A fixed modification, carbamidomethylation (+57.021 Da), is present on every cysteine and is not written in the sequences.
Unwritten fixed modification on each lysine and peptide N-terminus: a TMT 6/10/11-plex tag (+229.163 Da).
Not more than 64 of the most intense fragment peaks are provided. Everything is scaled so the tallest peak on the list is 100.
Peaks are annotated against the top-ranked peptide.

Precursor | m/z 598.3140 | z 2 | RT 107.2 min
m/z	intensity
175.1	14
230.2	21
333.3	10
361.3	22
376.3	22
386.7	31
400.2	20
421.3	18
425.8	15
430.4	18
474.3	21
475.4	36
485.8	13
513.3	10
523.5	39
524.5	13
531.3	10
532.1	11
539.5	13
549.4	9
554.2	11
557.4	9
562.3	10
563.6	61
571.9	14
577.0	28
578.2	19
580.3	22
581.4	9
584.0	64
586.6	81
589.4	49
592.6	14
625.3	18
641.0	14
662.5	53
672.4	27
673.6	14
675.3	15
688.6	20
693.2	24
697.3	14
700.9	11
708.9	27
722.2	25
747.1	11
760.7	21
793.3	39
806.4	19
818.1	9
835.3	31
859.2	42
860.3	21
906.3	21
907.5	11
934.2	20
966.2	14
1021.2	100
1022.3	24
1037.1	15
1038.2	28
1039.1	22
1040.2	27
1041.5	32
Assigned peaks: 175.1 [y(1) +R], 722.2 [y(6)], 835.3 [y(7) +I], 361.3 [b(1) +M], 474.3 [b(2) +I], 531.3 [b(3) +G], 662.5 [b(4) +M], 793.3 [b(5) +M], 906.3 [b(6) +L], 1021.2 [b(7) +D], 513.3 [b(3)-H2O], 333.3 [y(5)++ or a(1)], 589.4 [parent-H2O++], 907.5 [b(6) M+1], 1022.3 [b(7) M+1]
Leading candidate: MIGMMLDR
Confidence: 99%
Mods: only the fixed ones; Molecular formula: C47[13C]4H91N12[15N]O13S3; Calculated mass: 1194.6126 Da; Precursor error: +0.7 ppm; Matched intensity: 29%; Cleavages seen: 7 of 7; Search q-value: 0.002; Protein match: WD repeat-containing protein 36 (WDR36, Q8NI36); Position in protein: 823-830; Observed mass: 1194.613 Da

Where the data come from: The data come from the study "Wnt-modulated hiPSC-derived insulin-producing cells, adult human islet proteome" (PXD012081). Sample source (organism): Homo sapiens. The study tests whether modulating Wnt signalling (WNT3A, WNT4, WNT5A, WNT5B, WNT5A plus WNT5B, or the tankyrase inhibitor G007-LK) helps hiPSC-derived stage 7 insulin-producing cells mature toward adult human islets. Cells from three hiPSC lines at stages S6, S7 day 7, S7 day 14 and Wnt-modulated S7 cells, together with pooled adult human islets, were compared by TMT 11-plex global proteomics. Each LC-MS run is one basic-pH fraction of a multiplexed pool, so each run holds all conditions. Sample conditions: run type: fraction series; material: hiPSC-derived pancreatic endocrine cells and adult pancreatic islets (mixed in TMT pool); extract: basic pH reversed-phase peptide fraction. The proteins underwent trypsin digestion. The fragmentation method was CID, and the measurements were made on Orbitrap Fusion. Fragment masses are of low resolution, good to about 0.5 m/z.